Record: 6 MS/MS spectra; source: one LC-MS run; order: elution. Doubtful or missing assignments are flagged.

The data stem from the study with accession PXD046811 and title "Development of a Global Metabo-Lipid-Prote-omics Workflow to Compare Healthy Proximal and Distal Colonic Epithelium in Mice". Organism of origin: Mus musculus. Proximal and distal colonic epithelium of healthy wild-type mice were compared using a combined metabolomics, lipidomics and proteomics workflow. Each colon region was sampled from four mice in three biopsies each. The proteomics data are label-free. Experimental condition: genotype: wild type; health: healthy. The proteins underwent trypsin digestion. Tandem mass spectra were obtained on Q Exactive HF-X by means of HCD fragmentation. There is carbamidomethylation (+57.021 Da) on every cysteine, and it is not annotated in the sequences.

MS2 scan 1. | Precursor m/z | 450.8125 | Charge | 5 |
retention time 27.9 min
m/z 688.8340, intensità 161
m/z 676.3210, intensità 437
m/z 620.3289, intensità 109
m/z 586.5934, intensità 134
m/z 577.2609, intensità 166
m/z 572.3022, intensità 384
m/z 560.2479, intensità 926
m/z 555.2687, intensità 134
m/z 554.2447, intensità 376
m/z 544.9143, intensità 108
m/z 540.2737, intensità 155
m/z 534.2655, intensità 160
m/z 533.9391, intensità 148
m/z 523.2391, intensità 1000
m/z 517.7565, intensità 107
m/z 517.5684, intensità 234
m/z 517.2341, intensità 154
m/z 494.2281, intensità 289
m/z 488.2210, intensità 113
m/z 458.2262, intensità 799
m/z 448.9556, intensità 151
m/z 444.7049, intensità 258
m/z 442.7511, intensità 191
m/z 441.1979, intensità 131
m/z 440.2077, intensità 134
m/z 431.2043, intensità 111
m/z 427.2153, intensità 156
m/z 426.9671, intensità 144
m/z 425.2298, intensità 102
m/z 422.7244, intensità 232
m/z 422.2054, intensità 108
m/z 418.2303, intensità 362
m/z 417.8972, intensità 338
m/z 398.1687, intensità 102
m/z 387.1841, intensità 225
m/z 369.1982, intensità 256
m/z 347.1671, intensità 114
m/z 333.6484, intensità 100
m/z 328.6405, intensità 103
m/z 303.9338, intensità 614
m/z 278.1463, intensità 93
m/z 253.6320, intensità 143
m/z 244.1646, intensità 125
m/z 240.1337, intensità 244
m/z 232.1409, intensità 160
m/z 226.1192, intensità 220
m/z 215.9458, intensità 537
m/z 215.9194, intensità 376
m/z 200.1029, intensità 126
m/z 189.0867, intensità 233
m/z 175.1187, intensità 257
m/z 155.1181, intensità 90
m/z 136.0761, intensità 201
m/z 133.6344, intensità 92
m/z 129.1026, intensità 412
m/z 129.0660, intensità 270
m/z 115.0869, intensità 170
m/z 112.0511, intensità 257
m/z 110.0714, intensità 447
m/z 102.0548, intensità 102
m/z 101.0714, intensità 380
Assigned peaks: 523.2391 = y13+++, 458.2262 = b4, 110.0714 = Imm-H, 676.3210 = y11++, 101.0714 = Imm-Q, 494.2281 = y12+++, 175.1187 = y1, 369.1982 = y3, 240.1337 = b2-H2O, 387.1841 = b3, 232.1409 = y2, 253.6320 = y4++, 440.2077 = b4-H2O, 555.2687 = b5, 441.1979 = b4-NH3, 102.0548 = Imm-E, 398.1687 = y6++, 333.6484 = y5++, 278.1463 = b5++
Candidate sequences:
1. KEEAPQSEGTRLEECHHGR (99%)
Monoisotopic mass: 2249.0243 Da | Backbone bonds with an ion: 12 of 18

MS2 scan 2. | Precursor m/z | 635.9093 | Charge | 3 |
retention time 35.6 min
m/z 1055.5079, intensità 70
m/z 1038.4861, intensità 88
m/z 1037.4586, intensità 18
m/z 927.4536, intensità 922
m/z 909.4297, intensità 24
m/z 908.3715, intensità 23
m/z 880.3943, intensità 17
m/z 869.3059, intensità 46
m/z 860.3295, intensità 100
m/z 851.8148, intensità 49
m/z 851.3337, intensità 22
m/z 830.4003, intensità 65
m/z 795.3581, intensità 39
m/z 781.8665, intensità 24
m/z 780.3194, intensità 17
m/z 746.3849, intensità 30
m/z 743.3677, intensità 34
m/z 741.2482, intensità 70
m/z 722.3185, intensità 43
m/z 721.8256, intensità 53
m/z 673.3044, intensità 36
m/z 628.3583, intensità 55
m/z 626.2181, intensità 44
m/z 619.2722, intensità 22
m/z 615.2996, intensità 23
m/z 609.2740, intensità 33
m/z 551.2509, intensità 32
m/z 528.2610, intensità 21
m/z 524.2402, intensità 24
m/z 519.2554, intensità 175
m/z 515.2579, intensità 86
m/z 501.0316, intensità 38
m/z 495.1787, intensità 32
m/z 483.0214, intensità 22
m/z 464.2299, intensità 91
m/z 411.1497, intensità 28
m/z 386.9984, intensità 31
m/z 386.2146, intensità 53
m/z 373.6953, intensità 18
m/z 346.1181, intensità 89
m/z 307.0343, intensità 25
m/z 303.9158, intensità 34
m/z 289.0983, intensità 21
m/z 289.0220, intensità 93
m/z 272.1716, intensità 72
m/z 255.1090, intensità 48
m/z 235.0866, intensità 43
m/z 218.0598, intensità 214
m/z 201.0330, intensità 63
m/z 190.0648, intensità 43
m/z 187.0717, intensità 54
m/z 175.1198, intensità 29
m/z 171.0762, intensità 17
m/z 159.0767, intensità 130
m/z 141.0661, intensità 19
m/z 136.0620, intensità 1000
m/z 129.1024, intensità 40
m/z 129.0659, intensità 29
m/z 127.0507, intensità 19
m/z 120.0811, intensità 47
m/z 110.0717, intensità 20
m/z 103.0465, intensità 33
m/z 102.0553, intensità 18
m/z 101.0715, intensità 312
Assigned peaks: 101.0715 = Imm-Q, 159.0767 = a2, 860.3295 = y13++, 741.2482 = y5, 187.0717 = b2, 851.8148 = y13-NH3++, 869.3059 = y6, 626.2181 = y4, 495.1787 = y3, 175.1198 = y1, 908.3715 = b8, 851.3337 = y13-H2O++, 102.0553 = Imm-E, 780.3194 = b7
Candidate sequences:
1. DAGGRYCQEQDMCCR (90%)
Monoisotopic mass: 1904.7022 Da | Backbone bonds with an ion: 8 of 14
Apparently also in the isolation window: GCQPSDIENPR/2 at m/z 636.78, with 218.0598 = b2, 272.1716 = y2, 346.1181 = b3, 386.2146 = y3, 515.2579 = y4, 743.3677 = y6, 830.4003 = y7, 927.4536 = y8, 1055.5079 = y9

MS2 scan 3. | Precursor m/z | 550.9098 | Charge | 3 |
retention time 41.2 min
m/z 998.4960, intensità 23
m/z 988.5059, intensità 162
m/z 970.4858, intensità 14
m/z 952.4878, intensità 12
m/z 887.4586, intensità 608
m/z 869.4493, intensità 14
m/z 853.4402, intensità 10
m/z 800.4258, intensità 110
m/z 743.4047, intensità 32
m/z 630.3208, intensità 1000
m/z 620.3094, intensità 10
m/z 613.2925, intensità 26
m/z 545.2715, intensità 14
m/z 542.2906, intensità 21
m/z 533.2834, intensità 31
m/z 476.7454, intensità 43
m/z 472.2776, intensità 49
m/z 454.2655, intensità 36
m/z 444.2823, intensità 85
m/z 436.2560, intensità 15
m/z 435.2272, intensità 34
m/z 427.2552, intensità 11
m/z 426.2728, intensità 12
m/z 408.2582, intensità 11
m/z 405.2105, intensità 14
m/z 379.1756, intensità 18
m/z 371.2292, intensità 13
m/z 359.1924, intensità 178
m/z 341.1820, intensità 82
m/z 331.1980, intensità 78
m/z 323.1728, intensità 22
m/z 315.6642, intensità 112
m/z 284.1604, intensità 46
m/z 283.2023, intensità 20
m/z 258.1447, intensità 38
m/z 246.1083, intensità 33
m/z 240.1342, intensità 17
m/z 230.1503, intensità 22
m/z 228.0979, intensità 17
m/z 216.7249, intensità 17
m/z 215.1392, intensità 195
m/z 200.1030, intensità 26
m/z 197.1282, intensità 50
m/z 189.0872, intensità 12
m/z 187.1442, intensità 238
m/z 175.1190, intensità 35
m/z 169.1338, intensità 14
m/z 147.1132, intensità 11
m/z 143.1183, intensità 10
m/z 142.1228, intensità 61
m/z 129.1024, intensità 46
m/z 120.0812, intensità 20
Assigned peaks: 175.1190 = y1, 120.0812 = Imm-F, 379.1756 = y7++, 545.2715 = y5
Candidate sequences:
1. TYHSSGGGFPDGPESR (60%)
Apparently also in the isolation window: ITSGIPQTER/2 at m/z 551.30, with 215.1392 = b2, 359.1924 = b4, 405.2105 = y3, 472.2776 = b5, 630.3208 = y5, 743.4047 = y6, 800.4258 = y7, 887.4586 = y8, 988.5059 = y9

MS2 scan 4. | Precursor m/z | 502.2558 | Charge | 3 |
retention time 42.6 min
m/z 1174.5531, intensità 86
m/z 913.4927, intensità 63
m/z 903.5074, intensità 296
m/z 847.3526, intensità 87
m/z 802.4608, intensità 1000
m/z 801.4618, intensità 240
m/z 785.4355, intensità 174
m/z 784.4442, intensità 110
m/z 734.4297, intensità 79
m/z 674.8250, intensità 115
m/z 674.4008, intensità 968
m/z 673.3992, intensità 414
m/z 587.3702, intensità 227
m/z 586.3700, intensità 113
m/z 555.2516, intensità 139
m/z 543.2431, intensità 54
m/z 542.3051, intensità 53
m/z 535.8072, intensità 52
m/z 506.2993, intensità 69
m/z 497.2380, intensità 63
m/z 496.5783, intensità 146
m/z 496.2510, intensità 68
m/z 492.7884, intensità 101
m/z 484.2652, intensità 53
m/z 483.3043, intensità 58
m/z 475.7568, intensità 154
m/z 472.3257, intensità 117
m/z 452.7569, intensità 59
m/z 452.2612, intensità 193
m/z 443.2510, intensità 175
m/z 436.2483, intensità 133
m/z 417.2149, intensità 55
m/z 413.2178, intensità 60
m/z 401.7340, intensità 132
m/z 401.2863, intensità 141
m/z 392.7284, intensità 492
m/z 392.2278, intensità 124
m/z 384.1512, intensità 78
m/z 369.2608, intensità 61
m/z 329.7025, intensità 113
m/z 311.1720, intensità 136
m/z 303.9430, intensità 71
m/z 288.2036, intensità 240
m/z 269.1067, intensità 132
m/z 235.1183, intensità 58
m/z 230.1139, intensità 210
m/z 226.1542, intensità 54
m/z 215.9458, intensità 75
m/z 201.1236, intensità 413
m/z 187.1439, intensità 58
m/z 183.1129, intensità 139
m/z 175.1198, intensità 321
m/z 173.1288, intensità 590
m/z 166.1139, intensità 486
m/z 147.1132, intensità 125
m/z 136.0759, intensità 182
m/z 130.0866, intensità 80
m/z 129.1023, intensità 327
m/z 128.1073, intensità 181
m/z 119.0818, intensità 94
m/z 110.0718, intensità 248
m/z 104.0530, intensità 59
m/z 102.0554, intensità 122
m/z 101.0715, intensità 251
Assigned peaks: 166.1139 = y2++, 175.1198 = y1, 136.0759 = Imm-Y, 475.7568 = y7++, 496.5783 = parent-NH3+++, 555.2516 = b5, 102.0554 = Imm-E, 674.8250 = y11++, 329.7025 = y5++, 847.3526 = b7, 1174.5531 = b10, 496.2510 = parent-H2O+++, 542.3051 = y4-NH3
Candidate sequences:
1. RPEGDYEVLDRR (90%)
Monoisotopic mass: 1503.7430 Da | Backbone bonds with an ion: 5 of 11
Apparently also in the isolation window: VTQSNAILR/2 at m/z 501.29, with 201.1236 = b2, 288.2036 = y2, 401.2863 = y3, 472.3257 = y4, 586.3700 = y5, 673.3992 = y6, 801.4618 = y7

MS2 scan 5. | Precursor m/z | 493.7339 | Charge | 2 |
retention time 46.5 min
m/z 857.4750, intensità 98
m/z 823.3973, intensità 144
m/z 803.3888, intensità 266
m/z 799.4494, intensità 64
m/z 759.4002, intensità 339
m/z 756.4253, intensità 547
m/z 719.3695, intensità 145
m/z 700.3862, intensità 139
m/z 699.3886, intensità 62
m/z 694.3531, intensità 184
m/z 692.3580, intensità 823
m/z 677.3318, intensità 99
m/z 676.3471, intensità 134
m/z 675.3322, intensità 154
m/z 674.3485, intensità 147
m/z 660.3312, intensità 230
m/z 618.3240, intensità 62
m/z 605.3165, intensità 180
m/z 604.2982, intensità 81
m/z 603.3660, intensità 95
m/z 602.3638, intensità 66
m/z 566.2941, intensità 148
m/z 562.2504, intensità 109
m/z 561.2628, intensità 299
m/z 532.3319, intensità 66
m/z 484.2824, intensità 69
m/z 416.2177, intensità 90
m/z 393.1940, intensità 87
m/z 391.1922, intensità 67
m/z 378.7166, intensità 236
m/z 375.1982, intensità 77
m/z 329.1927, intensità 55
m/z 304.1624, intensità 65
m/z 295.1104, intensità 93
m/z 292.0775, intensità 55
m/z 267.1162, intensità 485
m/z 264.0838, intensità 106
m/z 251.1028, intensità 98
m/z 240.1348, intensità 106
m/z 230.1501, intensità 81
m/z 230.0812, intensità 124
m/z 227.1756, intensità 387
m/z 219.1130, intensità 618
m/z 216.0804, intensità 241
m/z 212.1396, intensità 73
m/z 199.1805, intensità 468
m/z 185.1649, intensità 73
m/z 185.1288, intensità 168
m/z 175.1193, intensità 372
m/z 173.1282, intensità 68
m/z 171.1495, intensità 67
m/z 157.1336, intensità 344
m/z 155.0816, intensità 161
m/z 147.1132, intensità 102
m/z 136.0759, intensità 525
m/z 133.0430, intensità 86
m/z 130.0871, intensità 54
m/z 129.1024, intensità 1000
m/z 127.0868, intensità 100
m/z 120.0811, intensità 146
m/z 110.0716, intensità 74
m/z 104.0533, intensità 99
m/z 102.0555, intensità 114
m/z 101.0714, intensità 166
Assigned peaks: 692.3580 = y6, 136.0759 = Imm-Y, 267.1162 = a2, 175.1193 = y1, 605.3165 = y5, 675.3322 = y6-NH3, 674.3485 = y6-H2O, 823.3973 = y7, 102.0555 = Imm-E, 104.0533 = Imm-M, 295.1104 = b2, 391.1922 = y3, 304.1624 = y2
Candidate sequences:
1. YMSITSER (99%)
Monoisotopic mass: 985.4539 Da | Backbone bonds with an ion: 6 of 7

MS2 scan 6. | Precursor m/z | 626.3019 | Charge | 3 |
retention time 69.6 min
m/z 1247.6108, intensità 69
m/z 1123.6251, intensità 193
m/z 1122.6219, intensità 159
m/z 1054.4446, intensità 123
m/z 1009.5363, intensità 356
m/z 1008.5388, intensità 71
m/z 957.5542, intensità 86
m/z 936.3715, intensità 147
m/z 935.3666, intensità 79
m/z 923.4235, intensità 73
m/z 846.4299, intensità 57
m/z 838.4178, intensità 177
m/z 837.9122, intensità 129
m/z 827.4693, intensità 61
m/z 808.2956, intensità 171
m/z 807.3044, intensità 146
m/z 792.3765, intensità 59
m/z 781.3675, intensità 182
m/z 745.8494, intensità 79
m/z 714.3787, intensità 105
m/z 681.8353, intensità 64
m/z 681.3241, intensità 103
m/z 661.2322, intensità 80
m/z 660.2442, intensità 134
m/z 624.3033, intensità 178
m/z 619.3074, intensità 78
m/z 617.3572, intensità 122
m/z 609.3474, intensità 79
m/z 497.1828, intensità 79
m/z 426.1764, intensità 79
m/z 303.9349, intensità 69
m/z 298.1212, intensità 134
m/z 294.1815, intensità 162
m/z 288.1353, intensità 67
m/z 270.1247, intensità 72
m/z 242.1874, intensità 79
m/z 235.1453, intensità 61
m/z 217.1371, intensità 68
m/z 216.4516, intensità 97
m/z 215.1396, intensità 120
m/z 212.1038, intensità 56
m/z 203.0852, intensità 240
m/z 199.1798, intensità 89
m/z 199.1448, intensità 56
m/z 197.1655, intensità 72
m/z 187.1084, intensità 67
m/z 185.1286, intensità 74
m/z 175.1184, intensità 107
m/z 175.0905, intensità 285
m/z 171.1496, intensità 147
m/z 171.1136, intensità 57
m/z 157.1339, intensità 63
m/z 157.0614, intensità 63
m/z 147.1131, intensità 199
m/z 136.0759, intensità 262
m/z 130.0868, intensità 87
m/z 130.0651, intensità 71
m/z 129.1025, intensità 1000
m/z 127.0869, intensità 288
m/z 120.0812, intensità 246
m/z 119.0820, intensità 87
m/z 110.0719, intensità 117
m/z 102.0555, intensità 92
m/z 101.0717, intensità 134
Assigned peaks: 129.1025 = y1-H2O, 175.0905 = a2, 120.0812 = Imm-F, 203.0852 = b2, 147.1131 = y1, 781.3675 = y13++, 624.3033 = y10++, 838.4178 = y14++ M+1, 837.9122 = y14++, 681.3241 = y11++, 102.0555 = Imm-E, 130.0868 = y1-NH3, 745.8494 = y12++, 923.4235 = y7, 1247.6108 = y10
Candidate sequences:
1. AMLAENPNLFDDRENK (90%)
Monoisotopic mass: 1875.8785 Da | Backbone bonds with an ion: 7 of 15